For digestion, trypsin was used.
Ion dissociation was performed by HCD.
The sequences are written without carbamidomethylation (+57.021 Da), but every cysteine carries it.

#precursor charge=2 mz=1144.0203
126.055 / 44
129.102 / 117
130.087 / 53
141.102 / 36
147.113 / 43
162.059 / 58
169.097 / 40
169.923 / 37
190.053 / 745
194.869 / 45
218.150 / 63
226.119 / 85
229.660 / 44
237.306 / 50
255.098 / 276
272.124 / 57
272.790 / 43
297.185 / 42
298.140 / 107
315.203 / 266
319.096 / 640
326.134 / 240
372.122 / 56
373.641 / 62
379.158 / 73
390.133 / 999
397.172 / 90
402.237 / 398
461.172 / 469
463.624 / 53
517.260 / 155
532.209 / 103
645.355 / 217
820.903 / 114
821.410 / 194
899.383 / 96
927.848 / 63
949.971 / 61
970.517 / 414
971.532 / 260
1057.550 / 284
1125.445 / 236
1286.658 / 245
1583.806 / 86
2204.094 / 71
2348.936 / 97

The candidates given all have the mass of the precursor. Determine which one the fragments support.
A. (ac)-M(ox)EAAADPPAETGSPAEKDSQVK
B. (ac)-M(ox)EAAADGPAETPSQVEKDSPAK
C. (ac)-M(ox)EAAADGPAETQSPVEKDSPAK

(ac)-M(ox)EAAADGPAETQSPVEKDSPAK, option C. Compare the matched b and y ions: 7 for A, 14 for B and 16 for C.

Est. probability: 99%
Ion assignments: y1 147.11, y2 218.15, y3 315.20, y4 402.24, y5 517.26, y6 645.36, y9 970.52, y10 1057.55, y12 1286.66, y15 1583.81, y16^2+ 820.90, b1 190.05, b2 319.10, b3 390.13, b4 461.17, b5 532.21, y1-18 129.10, y1-17 130.09, b2-64 255.10, b3-64 326.13, b3-18 372.12, b4-64 397.17, a1 162.06, internal-PA-28 141.10, internal-PA 169.10, internal-GPA 226.12, internal-EAA 272.12, internal-PAE 298.14, y16^2+ 13C 821.41